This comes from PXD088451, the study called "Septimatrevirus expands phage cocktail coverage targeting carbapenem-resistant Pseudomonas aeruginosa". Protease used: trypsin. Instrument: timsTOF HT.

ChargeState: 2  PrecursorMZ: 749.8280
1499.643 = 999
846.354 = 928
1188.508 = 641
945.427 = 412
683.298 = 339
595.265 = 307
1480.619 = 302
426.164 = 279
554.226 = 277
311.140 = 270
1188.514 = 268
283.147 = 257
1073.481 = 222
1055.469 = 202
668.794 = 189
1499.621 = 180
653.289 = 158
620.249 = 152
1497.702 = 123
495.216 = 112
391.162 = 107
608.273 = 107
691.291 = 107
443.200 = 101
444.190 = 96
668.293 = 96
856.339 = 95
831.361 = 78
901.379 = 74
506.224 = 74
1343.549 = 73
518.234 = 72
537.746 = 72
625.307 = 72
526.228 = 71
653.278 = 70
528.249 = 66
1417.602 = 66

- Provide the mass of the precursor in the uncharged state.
  The neutral mass is 1497.641 Da, from (m/z − 1.00728) × 2.

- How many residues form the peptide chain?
  A total of 12 residues.

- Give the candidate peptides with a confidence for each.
  1. YFDQVYSTHMAH - very high

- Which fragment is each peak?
  a_2+ at 283.147; b_2+ at 311.140; internal FDQ at 391.162; b_3+ at 426.164; y_4+ at 495.216; internal DQVY at 506.224; a_4+ at 526.228; y_9-H2O++ at 528.249; b_4+ at 554.226; b_5+ at 653.289; y_11++ at 668.293; y_6+ at 683.298; y_7+ at 846.354; y_8+ at 945.427; y_9-H2O+ at 1055.469; y_9+ at 1073.481; y_10+ at 1188.508; b_11+ at 1343.549

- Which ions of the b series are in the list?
  b2, b3, b4, b5 and b11.

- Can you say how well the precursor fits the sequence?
  The theoretical value, m/z 749.8246, yields a relative error of +4.5 ppm.

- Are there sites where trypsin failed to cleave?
  None.